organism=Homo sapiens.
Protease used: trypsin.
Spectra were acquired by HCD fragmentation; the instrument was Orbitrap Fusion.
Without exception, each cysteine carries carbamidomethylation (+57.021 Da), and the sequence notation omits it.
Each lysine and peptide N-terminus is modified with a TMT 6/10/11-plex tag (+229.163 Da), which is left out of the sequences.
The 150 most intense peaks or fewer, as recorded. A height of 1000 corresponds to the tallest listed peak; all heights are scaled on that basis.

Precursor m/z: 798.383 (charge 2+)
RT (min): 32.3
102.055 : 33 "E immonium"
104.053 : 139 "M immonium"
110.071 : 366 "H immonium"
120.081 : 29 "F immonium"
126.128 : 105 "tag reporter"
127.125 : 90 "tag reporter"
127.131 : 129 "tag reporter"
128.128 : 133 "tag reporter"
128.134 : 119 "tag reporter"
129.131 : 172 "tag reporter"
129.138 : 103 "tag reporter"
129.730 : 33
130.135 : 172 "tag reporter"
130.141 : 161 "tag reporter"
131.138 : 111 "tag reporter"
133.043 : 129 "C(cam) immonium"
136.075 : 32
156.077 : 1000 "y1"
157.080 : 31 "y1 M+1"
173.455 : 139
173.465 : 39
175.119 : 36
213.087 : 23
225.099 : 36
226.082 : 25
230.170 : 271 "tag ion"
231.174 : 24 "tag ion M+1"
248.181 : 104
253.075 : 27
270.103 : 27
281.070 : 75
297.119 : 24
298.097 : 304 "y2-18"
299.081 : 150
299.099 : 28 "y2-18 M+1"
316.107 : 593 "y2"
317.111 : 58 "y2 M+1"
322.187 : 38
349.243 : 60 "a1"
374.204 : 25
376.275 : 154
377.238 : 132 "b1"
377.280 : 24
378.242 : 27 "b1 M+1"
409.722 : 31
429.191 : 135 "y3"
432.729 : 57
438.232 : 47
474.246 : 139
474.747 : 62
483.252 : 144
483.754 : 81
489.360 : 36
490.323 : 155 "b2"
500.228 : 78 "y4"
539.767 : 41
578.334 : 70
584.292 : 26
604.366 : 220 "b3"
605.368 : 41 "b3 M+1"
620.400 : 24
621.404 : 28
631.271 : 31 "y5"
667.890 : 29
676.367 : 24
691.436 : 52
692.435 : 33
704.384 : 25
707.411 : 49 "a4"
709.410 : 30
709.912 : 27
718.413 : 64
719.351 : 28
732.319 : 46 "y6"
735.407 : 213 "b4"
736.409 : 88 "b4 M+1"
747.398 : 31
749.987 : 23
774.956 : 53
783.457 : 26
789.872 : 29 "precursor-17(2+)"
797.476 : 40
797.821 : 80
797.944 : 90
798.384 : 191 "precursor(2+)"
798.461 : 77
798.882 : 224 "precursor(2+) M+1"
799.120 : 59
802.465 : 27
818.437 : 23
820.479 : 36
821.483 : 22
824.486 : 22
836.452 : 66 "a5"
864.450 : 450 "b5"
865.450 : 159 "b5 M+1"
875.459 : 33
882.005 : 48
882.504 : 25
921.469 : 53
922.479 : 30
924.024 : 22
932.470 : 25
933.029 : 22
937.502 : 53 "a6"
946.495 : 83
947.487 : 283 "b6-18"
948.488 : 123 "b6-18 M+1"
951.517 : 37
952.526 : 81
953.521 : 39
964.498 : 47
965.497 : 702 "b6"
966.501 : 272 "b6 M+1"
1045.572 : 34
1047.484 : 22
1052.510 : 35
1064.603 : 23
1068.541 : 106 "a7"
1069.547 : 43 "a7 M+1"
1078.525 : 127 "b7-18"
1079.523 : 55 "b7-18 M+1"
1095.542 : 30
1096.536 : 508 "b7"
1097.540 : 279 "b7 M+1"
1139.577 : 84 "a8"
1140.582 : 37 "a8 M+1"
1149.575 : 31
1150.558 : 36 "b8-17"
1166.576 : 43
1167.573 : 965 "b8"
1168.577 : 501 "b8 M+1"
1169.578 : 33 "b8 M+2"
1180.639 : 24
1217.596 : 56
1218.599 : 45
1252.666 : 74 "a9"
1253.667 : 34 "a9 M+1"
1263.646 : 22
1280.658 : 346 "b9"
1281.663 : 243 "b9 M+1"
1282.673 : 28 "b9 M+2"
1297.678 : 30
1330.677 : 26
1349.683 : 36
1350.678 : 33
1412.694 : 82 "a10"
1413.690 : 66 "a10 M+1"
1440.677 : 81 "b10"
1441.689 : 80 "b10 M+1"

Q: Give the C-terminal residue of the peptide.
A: Histidine, H.

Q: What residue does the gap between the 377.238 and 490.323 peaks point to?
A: A gap of 113.085 fits leucine or isoleucine (L/I), residue mass 113.084.

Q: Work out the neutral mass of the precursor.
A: 1594.751 Da. Working: subtract the proton mass 1.00728 from the m/z, then multiply by 2.

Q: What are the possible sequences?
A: FLNMETMALCH, probability 0.99